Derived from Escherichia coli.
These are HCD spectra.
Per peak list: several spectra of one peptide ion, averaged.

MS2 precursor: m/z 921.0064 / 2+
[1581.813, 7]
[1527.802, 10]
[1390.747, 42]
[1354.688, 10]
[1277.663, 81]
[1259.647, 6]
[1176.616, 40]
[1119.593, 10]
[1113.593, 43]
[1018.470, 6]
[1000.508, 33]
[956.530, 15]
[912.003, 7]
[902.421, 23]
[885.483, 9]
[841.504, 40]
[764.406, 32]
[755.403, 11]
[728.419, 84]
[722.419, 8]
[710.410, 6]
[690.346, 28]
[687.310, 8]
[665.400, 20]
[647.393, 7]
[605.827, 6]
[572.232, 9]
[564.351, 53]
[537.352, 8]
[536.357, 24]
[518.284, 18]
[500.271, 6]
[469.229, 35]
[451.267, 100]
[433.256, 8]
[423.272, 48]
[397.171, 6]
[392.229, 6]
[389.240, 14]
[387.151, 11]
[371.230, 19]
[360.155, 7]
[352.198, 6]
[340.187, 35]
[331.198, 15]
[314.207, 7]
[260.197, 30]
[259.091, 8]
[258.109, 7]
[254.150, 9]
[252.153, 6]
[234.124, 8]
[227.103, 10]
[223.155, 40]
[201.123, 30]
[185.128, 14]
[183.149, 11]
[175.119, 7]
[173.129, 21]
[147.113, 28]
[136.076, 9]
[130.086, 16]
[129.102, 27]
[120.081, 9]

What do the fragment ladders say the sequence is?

The 2+ precursor ion, m/z 921.0064, has neutral mass 1839.998 Da.

y ladder as read from the C-terminus, with water plus a proton (19.018) as the base:
y1 147.113: +128.095 = K
y2 260.197: +113.084 = L/I
y3 389.240: +129.043 = E
y4 518.284: +129.044 = E
y6 728.419: +210.135 = maybe L/I + P; order not shown
y7 841.504: +113.085 = L/I
y8 956.530: +115.026 = D
y9 1119.593: +163.063 = Y
y10 1176.616: +57.023 = G
y11 1277.663: +101.047 = T
y12 1390.747: +113.084 = L/I
y13 1527.802: +137.055 = H
What remains between the final y ion and the whole peptide (MH+)? 313.20 = residues not identified by this step

From a start of one proton (1.007), the b ions read from the N-terminal end:
b2 201.123: +200.116 = maybe L/I + S, or T + V; order not shown
b3 314.207: +113.084 = L/I
b4 451.267: +137.060 = H
b5 564.351: +113.084 = L/I
b6 665.400: +101.049 = T
b7 722.419: +57.019 = G
b8 885.483: +163.064 = Y
b9 1000.508: +115.025 = D
b10 1113.593: +113.085 = L/I
b? 1581.813: +468.220 = residues not identified by this step
From the final b ion to the whole peptide (MH+ minus water): 241.18 = maybe K + L/I; order not shown

Reading, N- to C-terminus: <gap 200.116>LHLTGYDL<gap 210.135>EELK (unresolved stretches are given as masses). Mass does not tell L from I, so L stands for either.

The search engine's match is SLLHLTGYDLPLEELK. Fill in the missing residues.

200.116: SL, 200.116 by calculation
210.135: PL, 210.137 by calculation
The whole peptide comes to 1839.998 Da, against 1839.998 measured.

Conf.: secure
Peaks accounted for: 129.102 y1-H2O, 130.086 y1-NH3, 136.076 Imm-Y, 147.113 y1, 173.129 a2, 201.123 b2, 259.091 int. EE, 260.197 y2, 314.207 b3, 340.187 int. PLE, 352.198 int. HLT, 371.230 y3-H2O, 389.240 y3, 423.272 a4, 433.256 b4-H2O, 451.267 b4, 469.229 int. PLEE, 500.271 y4-H2O, 518.284 y4, 536.357 a5, 537.352 a5+i, 564.351 b5, 605.827 b11^2, 647.393 b6-H2O, 665.400 b6, 710.410 y6-H2O, 722.419 b7, 728.419 y6, 755.403 y13-H2O^2, 764.406 y13^2, 841.504 y7, 885.483 b8, 912.003 p-H2O^2, 956.530 y8, 1000.508 b9, 1113.593 b10, 1119.593 y9, 1176.616 y10, 1259.647 y11-H2O, 1277.663 y11, 1390.747 y12, 1527.802 y13, 1581.813 b14